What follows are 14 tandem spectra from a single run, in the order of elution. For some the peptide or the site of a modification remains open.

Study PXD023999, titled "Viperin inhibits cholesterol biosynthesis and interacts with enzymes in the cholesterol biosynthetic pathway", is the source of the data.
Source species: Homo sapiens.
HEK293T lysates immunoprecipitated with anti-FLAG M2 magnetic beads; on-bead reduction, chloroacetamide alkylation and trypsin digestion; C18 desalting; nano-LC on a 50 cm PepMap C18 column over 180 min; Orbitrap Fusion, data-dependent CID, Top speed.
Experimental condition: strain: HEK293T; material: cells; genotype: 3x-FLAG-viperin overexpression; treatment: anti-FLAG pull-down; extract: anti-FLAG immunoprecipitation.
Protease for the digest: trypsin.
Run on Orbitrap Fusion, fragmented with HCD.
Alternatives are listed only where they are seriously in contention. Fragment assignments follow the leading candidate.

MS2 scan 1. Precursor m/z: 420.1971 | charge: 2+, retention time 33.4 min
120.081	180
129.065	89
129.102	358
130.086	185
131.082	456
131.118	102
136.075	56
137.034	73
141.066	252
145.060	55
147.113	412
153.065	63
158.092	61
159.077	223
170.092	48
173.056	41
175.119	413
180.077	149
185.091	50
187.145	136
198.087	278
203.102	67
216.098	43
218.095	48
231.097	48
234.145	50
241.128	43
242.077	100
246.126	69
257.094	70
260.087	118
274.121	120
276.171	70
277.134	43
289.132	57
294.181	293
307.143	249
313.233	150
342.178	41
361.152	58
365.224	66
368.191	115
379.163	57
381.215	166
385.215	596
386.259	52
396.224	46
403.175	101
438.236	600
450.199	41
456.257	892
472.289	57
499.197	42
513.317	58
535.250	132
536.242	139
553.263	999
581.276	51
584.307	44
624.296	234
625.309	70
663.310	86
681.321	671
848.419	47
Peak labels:
  147.113 y1
  294.181 y2
  381.215 y3
  438.236 y4
  553.263 y5
  277.134 y5++
  624.296 y6
  681.321 y7
  159.077 b2
  216.098 b3
  129.102 y1-H2O
  130.086 y1-NH3
  276.171 y2-H2O
  535.250 y5-H2O
  663.310 y7-H2O
  141.066 b2-H2O
  198.087 b3-H2O
  131.082 a2
  129.065 int GA
  145.060 int GS
  173.056 int N[+0.9840]G
  242.077 int N[+0.9840]GS-H2O
  260.087 int N[+0.9840]GS
  120.081 imm(F)
Likeliest peptide: GTGAN[+0.9840]GSFK 0.99
Protein's organism: Homo sapiens | Measured neutral mass: 838.380 Da

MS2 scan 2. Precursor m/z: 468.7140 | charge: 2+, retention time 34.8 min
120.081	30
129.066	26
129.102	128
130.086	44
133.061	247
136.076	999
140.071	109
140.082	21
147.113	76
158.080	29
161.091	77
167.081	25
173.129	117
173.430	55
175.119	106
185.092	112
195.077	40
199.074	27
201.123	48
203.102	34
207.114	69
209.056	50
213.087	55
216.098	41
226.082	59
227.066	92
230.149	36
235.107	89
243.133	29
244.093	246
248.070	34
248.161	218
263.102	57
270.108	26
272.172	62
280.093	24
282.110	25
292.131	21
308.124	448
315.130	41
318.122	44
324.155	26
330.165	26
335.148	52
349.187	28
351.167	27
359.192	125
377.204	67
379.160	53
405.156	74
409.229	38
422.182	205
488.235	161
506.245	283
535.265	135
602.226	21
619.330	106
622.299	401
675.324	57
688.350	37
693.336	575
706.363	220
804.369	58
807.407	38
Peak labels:
  175.119 y1
  335.148 y2
  422.182 y3
  535.265 y4
  622.299 y5
  693.336 y6
  244.093 b2
  315.130 b3
  318.122 y2-NH3
  405.156 y3-NH3
  675.324 y6-H2O
  804.369 y7-NH3
  226.082 b2-H2O
  227.066 b2-NH3
  216.098 a2
  359.192 int ASIS
Likeliest peptide: DQASISC[+57.0215]R 0.99
Measured neutral mass: 935.413 Da | Specificity: one end was not made by the enzyme

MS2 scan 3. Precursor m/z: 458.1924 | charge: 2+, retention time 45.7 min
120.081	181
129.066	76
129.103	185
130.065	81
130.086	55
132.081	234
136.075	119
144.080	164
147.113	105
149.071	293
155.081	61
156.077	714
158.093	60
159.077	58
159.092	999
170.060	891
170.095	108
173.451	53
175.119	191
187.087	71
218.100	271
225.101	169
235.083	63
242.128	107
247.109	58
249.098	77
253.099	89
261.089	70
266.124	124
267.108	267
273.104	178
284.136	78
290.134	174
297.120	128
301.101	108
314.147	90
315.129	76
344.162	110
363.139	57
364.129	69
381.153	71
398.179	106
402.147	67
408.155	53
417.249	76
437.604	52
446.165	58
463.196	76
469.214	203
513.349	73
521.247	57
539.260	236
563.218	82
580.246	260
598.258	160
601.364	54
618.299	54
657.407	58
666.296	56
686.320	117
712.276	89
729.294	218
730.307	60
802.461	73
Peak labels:
  156.077 y1
  284.136 y2
  398.179 y3
  469.214 y4
  598.258 y5
  729.294 y6
  266.124 y2-H2O
  267.108 y2-NH3
  381.153 y3-NH3
  580.246 y5-H2O
  712.276 y6-NH3
  290.134 a2
  297.120 int EAN-H2O
  314.147 int ANQ
  315.129 int EAN
  159.092 imm(W)
Likeliest peptide: WMEANQH 0.99
Protein's organism: Homo sapiens | Measured neutral mass: 914.370 Da | Specificity: one end was not made by the enzyme

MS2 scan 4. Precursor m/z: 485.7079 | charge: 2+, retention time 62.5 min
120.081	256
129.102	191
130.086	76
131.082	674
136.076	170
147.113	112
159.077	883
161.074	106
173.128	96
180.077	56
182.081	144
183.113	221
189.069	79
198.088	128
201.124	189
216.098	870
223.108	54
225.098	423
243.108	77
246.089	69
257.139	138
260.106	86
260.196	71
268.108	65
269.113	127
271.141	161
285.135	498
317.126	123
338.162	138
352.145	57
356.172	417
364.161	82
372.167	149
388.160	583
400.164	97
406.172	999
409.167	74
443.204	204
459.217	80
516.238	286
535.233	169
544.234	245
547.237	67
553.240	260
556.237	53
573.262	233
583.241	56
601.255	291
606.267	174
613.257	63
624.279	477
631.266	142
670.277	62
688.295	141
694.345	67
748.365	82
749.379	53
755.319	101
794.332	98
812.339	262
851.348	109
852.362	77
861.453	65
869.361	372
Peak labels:
  182.081 y1
  269.113 y2
  406.172 y3
  553.240 y4
  624.279 y5
  755.319 y6
  812.339 y7
  869.361 y8
  159.077 b2
  216.098 b3
  388.160 y3-H2O
  535.233 y4-H2O
  606.267 y5-H2O
  794.332 y7-H2O
  851.348 y8-H2O
  198.088 b3-H2O
  400.164 b5-H2O
  547.237 b6-H2O
  131.082 a2
  161.074 int GM-CO
  189.069 int GM
  225.098 int HS
  246.089 int GGM
  257.139 int FH-CO
  260.106 int GMA
  285.135 int FH
  317.126 int GGMA
  356.172 int AFH
  372.167 int FHS
  443.204 int AFHS
  120.081 imm(F)
  136.076 imm(Y)
Likeliest peptide: TGGMAFHSY 0.99
Protein's organism: Homo sapiens | Measured neutral mass: 969.401 Da | Specificity: one end was not made by the enzyme

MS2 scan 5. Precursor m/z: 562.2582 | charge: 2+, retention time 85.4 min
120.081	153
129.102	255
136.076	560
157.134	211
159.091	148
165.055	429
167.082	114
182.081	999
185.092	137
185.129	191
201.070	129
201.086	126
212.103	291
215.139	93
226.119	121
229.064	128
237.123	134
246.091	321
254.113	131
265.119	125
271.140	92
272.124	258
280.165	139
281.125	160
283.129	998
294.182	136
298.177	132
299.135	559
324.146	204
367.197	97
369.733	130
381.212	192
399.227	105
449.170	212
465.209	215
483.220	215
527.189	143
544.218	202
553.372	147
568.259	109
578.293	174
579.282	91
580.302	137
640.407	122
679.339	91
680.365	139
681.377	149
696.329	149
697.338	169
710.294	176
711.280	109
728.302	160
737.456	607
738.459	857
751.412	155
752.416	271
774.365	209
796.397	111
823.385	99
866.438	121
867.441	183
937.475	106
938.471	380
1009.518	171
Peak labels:
  182.081 y1
  283.129 y2
  580.302 y5
  246.091 b2
  544.218 b5
  728.302 b7
  265.119 y2-H2O
  229.064 b2-NH3
  527.189 b5-NH3
  710.294 b7-H2O
  711.280 b7-NH3
  254.113 int SPS-H2O
  272.124 int SPS
  280.165 int PSI-H2O
  281.125 int PNS-H2O
  298.177 int PSI
  299.135 int PNS
  483.220 int PNSPS
  136.076 imm(Y)
Likeliest peptide: MNPNSPSITY 0.99
Protein's organism: Homo sapiens | Measured neutral mass: 1122.502 Da | Specificity: one end was not made by the enzyme

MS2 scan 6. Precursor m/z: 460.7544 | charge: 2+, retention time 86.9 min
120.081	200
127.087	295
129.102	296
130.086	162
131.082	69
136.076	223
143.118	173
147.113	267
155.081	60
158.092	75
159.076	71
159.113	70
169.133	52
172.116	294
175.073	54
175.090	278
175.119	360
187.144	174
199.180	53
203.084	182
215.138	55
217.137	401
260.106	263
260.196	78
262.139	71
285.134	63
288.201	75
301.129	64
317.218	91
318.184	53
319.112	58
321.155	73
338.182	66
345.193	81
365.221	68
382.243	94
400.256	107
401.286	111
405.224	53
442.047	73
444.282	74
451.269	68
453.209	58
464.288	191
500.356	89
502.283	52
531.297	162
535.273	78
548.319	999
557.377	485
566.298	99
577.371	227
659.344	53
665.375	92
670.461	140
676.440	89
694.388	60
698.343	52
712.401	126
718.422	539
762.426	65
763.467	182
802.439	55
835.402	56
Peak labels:
  175.119 y1
  338.182 y2
  451.269 y3
  548.319 y4
  718.422 y6
  203.084 b2
  260.106 b3
  158.092 y1-NH3
  321.155 y2-NH3
  531.297 y4-NH3
  175.090 a2
  136.076 imm(Y)
Likeliest peptide: AMGIPLYR 0.99
Protein's organism: Homo sapiens | Measured neutral mass: 919.494 Da | Specificity: one end was not made by the enzyme

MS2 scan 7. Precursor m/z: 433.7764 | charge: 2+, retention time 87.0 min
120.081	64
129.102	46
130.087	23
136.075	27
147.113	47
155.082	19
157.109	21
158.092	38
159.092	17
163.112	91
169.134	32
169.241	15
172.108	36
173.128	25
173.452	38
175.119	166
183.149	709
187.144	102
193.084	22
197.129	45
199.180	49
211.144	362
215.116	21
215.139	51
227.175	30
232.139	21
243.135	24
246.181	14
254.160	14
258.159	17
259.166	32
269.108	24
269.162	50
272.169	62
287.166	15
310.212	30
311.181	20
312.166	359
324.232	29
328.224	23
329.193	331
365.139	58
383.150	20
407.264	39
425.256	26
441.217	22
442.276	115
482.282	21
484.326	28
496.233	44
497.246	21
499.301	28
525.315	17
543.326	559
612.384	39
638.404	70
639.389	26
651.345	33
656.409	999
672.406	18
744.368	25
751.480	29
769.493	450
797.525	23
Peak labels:
  175.119 y1
  232.139 y2
  329.193 y3
  442.276 y4
  543.326 y5
  272.169 y5++
  656.409 y6
  769.493 y7
  211.144 b2
  324.232 b3
  157.109 y1-H2O
  158.092 y1-NH3
  215.116 y2-NH3
  311.181 y3-H2O
  312.166 y3-NH3
  525.315 y5-H2O
  638.404 y6-H2O
  751.480 y7-H2O
  407.264 b4-H2O
  183.149 a2
  155.082 int PG
  187.144 int LT-CO
  197.129 int LT-H2O
  199.180 int LL-CO
  215.139 int LT
  227.175 int LL
  310.212 int LLT-H2O
  328.224 int LLT
Likeliest peptide: PLLTIPGR 0.98
Measured neutral mass: 865.538 Da | Specificity: one end was not made by the enzyme

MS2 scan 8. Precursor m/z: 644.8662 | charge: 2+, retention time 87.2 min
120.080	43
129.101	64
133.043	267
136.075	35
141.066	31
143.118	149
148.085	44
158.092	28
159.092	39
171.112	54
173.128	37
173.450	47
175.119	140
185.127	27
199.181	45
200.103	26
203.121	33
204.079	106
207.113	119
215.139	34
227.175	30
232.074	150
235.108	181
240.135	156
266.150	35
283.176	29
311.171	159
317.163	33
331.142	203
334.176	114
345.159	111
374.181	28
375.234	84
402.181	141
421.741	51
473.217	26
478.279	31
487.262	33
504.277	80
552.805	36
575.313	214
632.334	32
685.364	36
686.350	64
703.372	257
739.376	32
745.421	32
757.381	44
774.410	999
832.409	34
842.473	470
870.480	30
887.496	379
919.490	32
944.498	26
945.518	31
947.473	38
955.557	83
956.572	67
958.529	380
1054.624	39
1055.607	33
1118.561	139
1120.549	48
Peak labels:
  175.119 y1
  632.334 y5
  745.421 y6
  842.473 y7
  421.741 y7++
  955.557 y8
  478.279 y8++
  1054.624 y9
  235.108 b2
  334.176 b3
  158.092 y1-NH3
  207.113 a2
  120.080 imm(F)
Likeliest peptide: SFVLPLEEAKR 0.99
Protein's organism: Homo sapiens | Measured neutral mass: 1287.718 Da | Specificity: one end was not made by the enzyme

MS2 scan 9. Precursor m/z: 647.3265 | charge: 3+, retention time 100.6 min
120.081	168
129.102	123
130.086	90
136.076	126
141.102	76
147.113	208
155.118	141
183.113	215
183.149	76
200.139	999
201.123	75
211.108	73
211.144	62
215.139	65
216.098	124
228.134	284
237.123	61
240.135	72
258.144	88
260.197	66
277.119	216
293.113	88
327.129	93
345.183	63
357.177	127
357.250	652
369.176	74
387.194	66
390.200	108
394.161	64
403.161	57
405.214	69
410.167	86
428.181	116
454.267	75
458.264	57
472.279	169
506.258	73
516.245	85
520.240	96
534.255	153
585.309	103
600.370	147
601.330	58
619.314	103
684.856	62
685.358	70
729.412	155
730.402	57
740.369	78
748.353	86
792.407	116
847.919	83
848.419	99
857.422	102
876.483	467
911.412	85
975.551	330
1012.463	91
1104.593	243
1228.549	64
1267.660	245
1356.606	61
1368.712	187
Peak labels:
  147.113 y1
  260.197 y2
  357.250 y3
  472.279 y4
  600.370 y5
  729.412 y6
  876.483 y7
  975.551 y8
  1104.593 y9
  1267.660 y10
  1368.712 y11
  684.856 y11++
  792.407 y13++
  228.134 b2
  357.177 b3
  129.102 y1-H2O
  130.086 y1-NH3
  454.267 y4-H2O
  740.369 y12-NH3++
  847.919 y14-H2O++
  211.108 b2-NH3
  200.139 a2
  183.149 int PI-CO
  211.144 int PI
  216.098 int SQ
  240.135 int EK-H2O
  258.144 int EK
  277.119 int FE
  293.113 int YE
  394.161 int TYE
  405.214 int FEK
  520.240 int FEKD
  120.081 imm(F)
  136.076 imm(Y)
  685.358 y11++ M+1
  848.419 y14-H2O++ M+1
Likeliest peptide: NLESQTYEVFEKDPIK 0.99
Protein's organism: Homo sapiens | Measured neutral mass: 1938.958 Da | Specificity: one end was not made by the enzyme

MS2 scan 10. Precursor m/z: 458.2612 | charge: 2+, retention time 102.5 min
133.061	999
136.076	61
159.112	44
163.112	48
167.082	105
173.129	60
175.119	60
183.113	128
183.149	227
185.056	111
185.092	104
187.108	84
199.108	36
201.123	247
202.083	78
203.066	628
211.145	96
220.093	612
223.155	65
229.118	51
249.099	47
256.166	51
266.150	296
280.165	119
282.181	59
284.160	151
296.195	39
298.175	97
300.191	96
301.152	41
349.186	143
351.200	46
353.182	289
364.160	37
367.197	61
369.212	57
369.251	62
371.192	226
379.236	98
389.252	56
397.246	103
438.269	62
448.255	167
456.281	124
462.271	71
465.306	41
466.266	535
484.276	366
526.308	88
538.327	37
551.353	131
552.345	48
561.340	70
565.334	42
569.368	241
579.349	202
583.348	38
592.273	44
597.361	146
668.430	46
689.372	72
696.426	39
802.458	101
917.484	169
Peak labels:
  133.061 y1
  220.093 y2
  211.145 b2
  298.175 b3
  397.246 b4
  484.276 b5
  597.361 b6
  696.426 b7
  202.083 y2-H2O
  203.066 y2-NH3
  301.152 y3-H2O
  280.165 b3-H2O
  379.236 b4-H2O
  466.266 b5-H2O
  579.349 b6-H2O
  183.149 a2
  369.251 a4
  456.281 a5
  569.368 a6
  668.430 a7
  159.112 int SV-CO
  167.082 int PS-H2O
  173.129 int SI-CO
  183.113 int SI-H2O
  185.092 int PS
  187.108 int SV
  201.123 int SI
  266.150 int PSV-H2O
  282.181 int VSI-H2O
  284.160 int PSV
  300.191 int VSI
  371.192 int PSVS
  583.348 int PSVSIV
Likeliest peptide: LPSVSIVSN 0.98
Protein's organism: Homo sapiens | Measured neutral mass: 914.508 Da | Specificity: one end was not made by the enzyme

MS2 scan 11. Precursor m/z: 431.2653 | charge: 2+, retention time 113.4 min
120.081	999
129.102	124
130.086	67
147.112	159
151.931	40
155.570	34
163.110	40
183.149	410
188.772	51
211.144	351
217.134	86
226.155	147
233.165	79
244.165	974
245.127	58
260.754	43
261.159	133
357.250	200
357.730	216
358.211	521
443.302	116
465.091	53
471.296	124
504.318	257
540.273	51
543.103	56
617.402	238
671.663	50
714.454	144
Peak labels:
  147.112 y1
  244.165 y2
  357.250 y3
  504.318 y4
  617.402 y5
  714.454 y6
  357.730 y6++
  245.127 b2
  358.211 b3
  129.102 y1-H2O
  130.086 y1-NH3
  226.155 y2-H2O
  217.134 a2
  183.149 int PL-CO
  211.144 int PL
  233.165 int LF-CO
  261.159 int LF
  471.296 int PLFL
  120.081 imm(F)
Likeliest peptide: FPLFLPK 0.99
Protein's organism: Homo sapiens | Measured neutral mass: 860.516 Da | Specificity: one end was not made by the enzyme

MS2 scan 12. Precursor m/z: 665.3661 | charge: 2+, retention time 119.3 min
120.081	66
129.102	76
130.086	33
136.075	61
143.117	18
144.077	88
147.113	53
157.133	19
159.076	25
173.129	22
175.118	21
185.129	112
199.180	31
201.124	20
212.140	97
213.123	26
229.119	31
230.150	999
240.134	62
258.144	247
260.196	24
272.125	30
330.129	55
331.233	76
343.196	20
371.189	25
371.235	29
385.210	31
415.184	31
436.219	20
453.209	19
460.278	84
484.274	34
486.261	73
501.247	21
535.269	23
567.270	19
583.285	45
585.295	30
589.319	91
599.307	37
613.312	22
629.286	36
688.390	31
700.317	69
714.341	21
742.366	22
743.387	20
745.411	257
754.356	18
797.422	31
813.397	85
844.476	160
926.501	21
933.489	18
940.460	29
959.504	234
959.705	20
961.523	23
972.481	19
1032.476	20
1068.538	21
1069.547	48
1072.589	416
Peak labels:
  147.113 y1
  260.196 y2
  331.233 y3
  460.278 y4
  589.319 y5
  688.390 y6
  745.411 y7
  844.476 y8
  959.504 y9
  1072.589 y10
  258.144 b2
  486.261 b4
  129.102 y1-H2O
  130.086 y1-NH3
  240.134 b2-H2O
  230.150 a2
  157.133 int AI-CO
  185.129 int AI
  201.124 int LD-CO
  229.119 int LD
  272.125 int DVG
  330.129 int EEA
  385.210 int LDVG
  415.184 int GVEE
Likeliest peptide: [+57.0215]-SILDVGVEEAIK 0.60
Measured neutral mass: 1328.718 Da

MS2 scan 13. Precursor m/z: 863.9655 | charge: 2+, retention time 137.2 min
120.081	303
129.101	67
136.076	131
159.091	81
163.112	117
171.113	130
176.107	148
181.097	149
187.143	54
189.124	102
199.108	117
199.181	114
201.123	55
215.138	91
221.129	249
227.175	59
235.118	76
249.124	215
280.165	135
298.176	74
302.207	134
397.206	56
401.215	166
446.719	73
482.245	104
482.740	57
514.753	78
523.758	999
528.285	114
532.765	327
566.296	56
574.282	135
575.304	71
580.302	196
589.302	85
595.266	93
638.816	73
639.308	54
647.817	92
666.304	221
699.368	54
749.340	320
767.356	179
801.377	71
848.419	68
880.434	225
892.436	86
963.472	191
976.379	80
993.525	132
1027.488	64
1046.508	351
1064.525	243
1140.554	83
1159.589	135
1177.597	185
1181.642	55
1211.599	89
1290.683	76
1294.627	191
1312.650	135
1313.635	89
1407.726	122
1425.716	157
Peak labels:
  189.124 y2
  302.207 y3
  1181.642 y11
  249.124 b2
  1140.554 b10
  1211.599 b11
  1312.650 b12
  1425.716 b13
  171.113 y2-H2O
  528.285 b5-H2O
  1294.627 b12-H2O
  647.817 b12-H2O++
  1407.726 b13-H2O
  221.129 a2
  280.165 int PTV-H2O
  298.176 int PTV
  595.266 int PHC[+57.0215]SL
  666.304 int PHC[+57.0215]SLA
  120.081 imm(F)
Likeliest peptide: FTPTVPHC[+57.0215]SLATLIGL 0.90
Protein's organism: Homo sapiens | Measured neutral mass: 1725.916 Da | Specificity: one end was not made by the enzyme

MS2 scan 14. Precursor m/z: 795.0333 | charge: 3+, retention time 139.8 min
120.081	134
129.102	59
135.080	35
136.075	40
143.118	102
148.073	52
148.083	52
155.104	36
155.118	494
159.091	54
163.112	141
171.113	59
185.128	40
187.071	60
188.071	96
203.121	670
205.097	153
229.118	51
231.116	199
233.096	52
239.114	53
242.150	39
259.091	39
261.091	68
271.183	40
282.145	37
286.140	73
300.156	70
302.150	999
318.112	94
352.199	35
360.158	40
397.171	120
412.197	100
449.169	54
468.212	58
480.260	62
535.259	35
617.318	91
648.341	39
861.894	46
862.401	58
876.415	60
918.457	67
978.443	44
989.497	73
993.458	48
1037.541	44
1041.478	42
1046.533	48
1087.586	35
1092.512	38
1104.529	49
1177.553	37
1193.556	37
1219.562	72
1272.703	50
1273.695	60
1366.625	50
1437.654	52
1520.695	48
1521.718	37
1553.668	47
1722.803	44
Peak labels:
  205.097 y1
  302.150 y2
  918.457 y7
  1177.553 y9
  1520.695 y12
  231.116 b2
  360.158 b3
  1041.478 b18++
  412.197 y3-H2O
  203.121 a2
  143.118 int GL-CO
  171.113 int GL
  187.071 int EG
  229.118 int LD
  233.096 int ME-CO
  239.114 int HT
  242.150 int IQ
  261.091 int ME
  282.145 int EGL-H2O
  286.140 int GLD
  300.156 int EGL
  318.112 int MEG
  352.199 int THI
  449.169 int DAFD
  480.260 int THIQ
  120.081 imm(F)
  159.091 imm(W)
Likeliest peptide: VMEGLDAFDDLMQHTHIQPW 0.90
Protein's organism: Homo sapiens | Measured neutral mass: 2382.078 Da | Specificity: one end was not made by the enzyme